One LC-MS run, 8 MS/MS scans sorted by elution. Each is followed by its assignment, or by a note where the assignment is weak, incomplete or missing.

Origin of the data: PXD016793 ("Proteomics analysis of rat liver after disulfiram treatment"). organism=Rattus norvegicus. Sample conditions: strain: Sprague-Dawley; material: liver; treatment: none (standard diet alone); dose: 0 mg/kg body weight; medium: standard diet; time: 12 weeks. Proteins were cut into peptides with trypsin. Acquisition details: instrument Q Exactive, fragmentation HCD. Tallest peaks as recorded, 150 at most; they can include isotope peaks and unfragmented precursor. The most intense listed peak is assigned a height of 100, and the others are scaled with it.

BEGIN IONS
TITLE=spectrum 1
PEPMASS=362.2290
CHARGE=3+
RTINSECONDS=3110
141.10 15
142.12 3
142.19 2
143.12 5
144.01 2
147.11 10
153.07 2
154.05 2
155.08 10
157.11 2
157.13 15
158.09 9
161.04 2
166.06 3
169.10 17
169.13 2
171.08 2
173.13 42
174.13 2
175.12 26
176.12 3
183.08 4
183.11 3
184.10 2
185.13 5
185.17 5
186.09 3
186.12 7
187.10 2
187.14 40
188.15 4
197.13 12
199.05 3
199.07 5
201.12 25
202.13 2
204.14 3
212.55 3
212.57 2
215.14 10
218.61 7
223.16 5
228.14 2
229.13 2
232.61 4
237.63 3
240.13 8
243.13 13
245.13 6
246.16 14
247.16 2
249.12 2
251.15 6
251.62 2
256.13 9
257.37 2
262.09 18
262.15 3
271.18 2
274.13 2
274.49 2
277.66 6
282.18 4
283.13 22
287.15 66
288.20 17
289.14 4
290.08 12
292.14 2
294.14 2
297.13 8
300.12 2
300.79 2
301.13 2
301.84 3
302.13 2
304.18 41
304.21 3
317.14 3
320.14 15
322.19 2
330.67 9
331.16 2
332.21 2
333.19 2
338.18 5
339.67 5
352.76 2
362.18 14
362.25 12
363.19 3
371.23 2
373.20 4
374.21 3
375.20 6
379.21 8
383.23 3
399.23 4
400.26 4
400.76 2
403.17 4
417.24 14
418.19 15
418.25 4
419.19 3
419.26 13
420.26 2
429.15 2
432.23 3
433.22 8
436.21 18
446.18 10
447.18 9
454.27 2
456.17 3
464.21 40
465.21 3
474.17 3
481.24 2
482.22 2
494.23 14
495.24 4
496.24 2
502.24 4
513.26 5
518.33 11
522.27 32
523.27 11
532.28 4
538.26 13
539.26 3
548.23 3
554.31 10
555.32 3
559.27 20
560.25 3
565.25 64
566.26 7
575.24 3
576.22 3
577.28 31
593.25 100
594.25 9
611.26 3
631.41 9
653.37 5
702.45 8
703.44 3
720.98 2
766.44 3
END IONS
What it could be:
  TIAPALVSK(+57.02)K (35%)
  none of these (65%)
Precursor neutral mass: 1083.665 Da
Annotation:
y1: 147.11
a2: 187.14
a2 isotope: 188.15
b2-H2O: 197.13
b2: 215.14
y4-NH3++: 251.15
b4: 383.23
y7++: 400.26
y3: 419.26
y3 isotope: 420.26
b5: 454.27
y4: 518.33
y5: 631.41
y6: 702.45

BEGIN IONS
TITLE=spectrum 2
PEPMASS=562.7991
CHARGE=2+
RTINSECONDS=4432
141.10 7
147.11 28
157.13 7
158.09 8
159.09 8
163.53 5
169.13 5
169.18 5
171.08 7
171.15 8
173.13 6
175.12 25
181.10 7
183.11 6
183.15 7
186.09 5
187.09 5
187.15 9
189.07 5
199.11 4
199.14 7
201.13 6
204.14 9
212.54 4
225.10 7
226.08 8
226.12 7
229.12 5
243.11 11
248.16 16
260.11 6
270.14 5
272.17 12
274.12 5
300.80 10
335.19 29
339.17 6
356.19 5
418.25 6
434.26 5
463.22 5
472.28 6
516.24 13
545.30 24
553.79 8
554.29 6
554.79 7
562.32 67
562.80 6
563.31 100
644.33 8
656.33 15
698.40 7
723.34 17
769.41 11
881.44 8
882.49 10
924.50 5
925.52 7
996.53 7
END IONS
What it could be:
  QNLIAEVSTK, carrying a sodium ion in place of a proton (+21.982 Da) at an undetermined site (90%)
Precursor neutral mass: 1123.584 Da
Annotation:
y1: 147.11
b2-H2O: 225.10
b2-NH3: 226.08
b2: 243.11
y2: 248.16
y3: 335.19
b3-NH3: 339.17
b3: 356.19
y4: 434.26
p-H2O++: 553.79
p-H2O++ isotope: 554.29
p-H2O++ 2nd isotope: 554.79
p++: 562.80
y6: 656.33
y7: 769.41
y8: 882.49
y9: 996.53

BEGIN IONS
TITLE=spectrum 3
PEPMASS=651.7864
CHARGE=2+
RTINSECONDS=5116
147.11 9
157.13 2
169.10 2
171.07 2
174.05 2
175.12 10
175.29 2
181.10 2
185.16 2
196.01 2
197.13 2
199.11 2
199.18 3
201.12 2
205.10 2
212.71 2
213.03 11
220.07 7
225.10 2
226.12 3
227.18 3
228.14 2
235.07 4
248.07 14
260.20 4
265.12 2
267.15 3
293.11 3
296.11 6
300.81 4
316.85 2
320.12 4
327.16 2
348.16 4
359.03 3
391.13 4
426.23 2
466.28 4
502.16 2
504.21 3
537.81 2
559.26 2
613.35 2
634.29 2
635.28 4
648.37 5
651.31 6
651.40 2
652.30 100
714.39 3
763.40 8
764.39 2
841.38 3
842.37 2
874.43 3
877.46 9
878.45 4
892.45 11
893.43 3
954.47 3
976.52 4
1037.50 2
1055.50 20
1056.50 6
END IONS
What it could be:
  SC(+57.02)YEDGW(+31.99)LIK (85%)
  none of these (15%)
Mods: carbamidomethylation on C2 and dioxidation on W7
Precursor neutral mass: 1301.558 Da
Order not fixed by the main ion series: S1-C2, G6-L8
Annotation:
y1: 147.11
a2: 220.07
b2: 248.07
y2: 260.20
int DGW(+31.99): 391.13
int DGW(+31.99)L: 504.21
y5: 648.37
y6: 763.40
y7-H2O: 874.43
y7: 892.45
y8-H2O: 1037.50
y8: 1055.50
y8 isotope: 1056.50

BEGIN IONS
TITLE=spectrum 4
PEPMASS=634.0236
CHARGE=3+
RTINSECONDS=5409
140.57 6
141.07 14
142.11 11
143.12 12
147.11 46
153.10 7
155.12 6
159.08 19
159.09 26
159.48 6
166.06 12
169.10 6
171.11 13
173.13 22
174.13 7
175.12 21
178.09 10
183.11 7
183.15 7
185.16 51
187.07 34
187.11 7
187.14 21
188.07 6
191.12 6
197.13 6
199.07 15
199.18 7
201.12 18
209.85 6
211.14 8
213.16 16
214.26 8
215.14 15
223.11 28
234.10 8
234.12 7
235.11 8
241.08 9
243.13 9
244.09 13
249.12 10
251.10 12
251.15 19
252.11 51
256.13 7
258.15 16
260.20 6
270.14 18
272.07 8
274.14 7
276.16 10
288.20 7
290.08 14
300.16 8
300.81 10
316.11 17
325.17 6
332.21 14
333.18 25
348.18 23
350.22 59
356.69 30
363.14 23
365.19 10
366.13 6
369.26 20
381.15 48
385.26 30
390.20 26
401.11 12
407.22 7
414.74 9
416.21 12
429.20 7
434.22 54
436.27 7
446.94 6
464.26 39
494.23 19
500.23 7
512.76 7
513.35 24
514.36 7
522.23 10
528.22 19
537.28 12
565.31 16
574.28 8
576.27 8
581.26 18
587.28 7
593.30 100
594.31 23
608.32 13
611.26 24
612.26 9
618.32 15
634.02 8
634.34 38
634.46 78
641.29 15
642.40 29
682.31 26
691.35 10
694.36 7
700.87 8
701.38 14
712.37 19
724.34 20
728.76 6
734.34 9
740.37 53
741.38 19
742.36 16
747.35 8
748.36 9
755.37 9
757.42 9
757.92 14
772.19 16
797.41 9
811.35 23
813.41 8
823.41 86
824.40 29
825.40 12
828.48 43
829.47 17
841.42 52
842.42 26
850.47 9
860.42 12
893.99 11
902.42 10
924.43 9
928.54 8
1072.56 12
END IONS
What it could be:
  LSSVLKDETVWEKPLR (90%)
Mods: none
Precursor neutral mass: 1899.049 Da
Order not fixed by the main ion series: S3-V4, K6-V10
Annotation:
imm W: 159.09
a2: 173.13
y1: 175.12
b2-H2O: 183.11
b2: 201.12
b3-H2O: 270.14
y2: 288.20
y3: 385.26
y6++: 414.74
y4: 513.35
y5: 642.40
b12++: 694.36
y11++: 700.87
y12++: 757.42
y12++ isotope: 757.92
y6: 828.48
y14++: 850.47
y15++: 893.99

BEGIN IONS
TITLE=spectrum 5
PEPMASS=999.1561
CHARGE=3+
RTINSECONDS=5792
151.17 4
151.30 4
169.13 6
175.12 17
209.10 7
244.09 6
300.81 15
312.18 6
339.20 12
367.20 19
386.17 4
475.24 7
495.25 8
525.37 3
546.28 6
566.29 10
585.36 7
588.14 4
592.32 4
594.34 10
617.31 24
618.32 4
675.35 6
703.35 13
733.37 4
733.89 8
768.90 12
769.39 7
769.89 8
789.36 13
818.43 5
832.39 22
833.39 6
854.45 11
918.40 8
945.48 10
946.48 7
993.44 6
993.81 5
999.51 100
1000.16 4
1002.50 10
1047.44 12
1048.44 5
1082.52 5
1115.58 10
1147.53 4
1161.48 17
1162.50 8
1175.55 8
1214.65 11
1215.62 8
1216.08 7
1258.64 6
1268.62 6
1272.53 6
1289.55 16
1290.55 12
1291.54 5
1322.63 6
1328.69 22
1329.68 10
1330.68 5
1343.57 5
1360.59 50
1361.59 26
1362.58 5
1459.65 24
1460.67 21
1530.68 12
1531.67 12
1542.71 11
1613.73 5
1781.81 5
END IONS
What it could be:
  LN(-17.03)GVQAHELGLVNHAVAQNEEGDAAYHR (65%)
  none of these (35%)
Precursor neutral mass: 2994.446 Da
Annotation:
y1: 175.12
int AH: 209.10
int NE: 244.09
y2: 312.18
a4: 339.20
b4: 367.20
y3: 475.24
b5: 495.25
y4: 546.28
b6: 566.29
y5: 617.31
y5 isotope: 618.32
a7: 675.35
b7: 703.35
b14++: 733.37
b15++: 768.90
y7: 789.36
b16++: 818.43
b8: 832.39
b8 isotope: 833.39
y8: 918.40
b9: 945.48
b9 isotope: 946.48
b10: 1002.50
y9: 1047.44
y9 isotope: 1048.44
y20++: 1082.52
b11: 1115.58
y10: 1161.48
b12: 1214.65
y11-NH3: 1272.53
y11: 1289.55
y11 isotope: 1290.55
y11 2nd isotope: 1291.54
b13: 1328.69
b13 isotope: 1329.68
b13 2nd isotope: 1330.68
y12-NH3: 1343.57
y12: 1360.59
y12 isotope: 1361.59
y12 2nd isotope: 1362.58
y13: 1459.65
y14: 1530.68
y14 isotope: 1531.67
y16: 1781.81

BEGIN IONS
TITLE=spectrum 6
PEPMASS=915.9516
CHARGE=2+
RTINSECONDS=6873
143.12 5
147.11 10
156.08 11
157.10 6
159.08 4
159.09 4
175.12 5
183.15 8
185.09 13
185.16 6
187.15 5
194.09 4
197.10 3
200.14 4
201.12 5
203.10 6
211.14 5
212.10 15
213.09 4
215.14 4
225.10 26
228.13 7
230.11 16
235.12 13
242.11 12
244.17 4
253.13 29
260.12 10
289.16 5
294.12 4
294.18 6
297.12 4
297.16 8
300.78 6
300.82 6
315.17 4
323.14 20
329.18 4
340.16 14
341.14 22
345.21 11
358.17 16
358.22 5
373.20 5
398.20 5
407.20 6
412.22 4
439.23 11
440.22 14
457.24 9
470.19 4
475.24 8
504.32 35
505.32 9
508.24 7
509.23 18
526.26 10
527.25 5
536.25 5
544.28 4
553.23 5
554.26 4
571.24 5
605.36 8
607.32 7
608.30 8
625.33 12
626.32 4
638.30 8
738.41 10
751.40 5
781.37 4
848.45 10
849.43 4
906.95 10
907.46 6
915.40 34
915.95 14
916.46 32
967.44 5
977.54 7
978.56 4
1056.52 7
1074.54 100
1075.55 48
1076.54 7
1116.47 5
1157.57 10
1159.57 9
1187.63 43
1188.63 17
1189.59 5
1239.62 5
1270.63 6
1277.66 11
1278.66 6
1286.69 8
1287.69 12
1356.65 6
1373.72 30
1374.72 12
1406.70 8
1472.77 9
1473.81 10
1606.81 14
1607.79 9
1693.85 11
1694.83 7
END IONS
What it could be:
  HSSLEGQDIILYWGGR (90%)
Mods: none
Precursor neutral mass: 1829.889 Da
Order not fixed by the main ion series: S3-L4, G6-D8
Annotation:
imm W: 159.09
y1: 175.12
a2: 197.10
b2: 225.10
y3: 289.16
b3-H2O: 294.12
b4-H2O: 407.20
y4: 475.24
a5: 526.26
b5-H2O: 536.25
b5: 554.26
y5: 638.30
y6: 751.40
p-H2O++: 906.95
p-H2O++ isotope: 907.46
p++: 915.95
b9: 967.44
y8: 977.54
y11: 1277.66
y11 isotope: 1278.66
b12: 1356.65
y12: 1406.70
y14: 1606.81
y15: 1693.85

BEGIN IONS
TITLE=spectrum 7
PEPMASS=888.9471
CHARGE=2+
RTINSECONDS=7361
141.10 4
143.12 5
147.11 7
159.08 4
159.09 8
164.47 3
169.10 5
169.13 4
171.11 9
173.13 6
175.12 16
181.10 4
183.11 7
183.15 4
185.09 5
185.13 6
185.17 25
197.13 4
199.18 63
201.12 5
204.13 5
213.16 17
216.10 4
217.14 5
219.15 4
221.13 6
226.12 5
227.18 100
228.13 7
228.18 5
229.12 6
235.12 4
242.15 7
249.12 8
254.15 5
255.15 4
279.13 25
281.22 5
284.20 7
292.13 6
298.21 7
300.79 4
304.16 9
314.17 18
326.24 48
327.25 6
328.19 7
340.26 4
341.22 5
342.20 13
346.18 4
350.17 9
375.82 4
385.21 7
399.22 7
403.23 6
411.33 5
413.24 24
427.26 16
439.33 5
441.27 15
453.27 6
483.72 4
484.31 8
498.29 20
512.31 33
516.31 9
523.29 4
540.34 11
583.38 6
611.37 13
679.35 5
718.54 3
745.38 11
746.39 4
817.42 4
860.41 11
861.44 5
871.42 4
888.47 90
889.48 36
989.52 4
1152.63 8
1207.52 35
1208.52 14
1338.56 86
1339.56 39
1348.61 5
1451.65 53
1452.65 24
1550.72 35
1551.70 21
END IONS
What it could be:
  IIVIMD(-18.01)SYDNDLVER (65%)
  IIVIMDS(-18.01)YDNDLVER (20%)
  none of these (15%)
These differ only in where the modification sits.
Precursor neutral mass: 1775.880 Da
Annotation (best match):
y1: 175.12
int IV-CO: 185.17
a2: 199.18
int DL-CO: 201.12
int IV: 213.16
b2: 227.18
b2 isotope: 228.18
int DL: 229.12
y2: 304.16
b3: 326.24
b3 isotope: 327.25
int DLV: 328.19
int LVE: 342.20
y3: 403.23
a4: 411.33
b4: 439.33
y4: 516.31
y6: 745.38
y6 isotope: 746.39
y7: 860.41
y10: 1207.52
y10 isotope: 1208.52
y11: 1338.56
y11 isotope: 1339.56
y12: 1451.65
y12 isotope: 1452.65
y13: 1550.72

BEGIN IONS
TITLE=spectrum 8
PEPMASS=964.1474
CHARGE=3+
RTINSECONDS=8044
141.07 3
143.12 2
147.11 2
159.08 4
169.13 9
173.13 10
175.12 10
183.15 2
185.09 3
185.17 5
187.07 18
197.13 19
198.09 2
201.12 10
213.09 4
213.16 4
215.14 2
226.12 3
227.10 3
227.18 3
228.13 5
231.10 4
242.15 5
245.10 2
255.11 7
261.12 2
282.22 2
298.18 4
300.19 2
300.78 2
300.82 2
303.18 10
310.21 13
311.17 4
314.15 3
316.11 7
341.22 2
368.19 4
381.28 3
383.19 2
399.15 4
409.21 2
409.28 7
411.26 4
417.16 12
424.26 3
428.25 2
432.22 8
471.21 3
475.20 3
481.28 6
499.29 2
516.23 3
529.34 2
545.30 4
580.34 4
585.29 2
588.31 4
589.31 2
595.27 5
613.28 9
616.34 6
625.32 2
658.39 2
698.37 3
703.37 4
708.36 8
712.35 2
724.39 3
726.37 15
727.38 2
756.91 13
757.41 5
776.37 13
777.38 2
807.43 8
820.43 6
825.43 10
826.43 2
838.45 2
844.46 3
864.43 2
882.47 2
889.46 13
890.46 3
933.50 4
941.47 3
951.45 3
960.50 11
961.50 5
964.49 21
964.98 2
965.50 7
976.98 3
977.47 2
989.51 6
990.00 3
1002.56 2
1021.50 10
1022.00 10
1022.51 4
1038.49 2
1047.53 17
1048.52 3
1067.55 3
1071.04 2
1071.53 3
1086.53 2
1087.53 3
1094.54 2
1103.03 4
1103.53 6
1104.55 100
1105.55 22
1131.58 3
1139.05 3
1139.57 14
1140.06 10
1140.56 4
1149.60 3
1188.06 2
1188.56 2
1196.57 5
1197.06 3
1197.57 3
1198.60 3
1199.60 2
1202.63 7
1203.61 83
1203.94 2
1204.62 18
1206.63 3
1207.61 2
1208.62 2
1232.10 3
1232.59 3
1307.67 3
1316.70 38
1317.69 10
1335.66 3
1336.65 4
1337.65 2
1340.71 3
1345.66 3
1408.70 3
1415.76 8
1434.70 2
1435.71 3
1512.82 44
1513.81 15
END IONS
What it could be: no peptide assigned
Precursor neutral mass: 2889.420 Da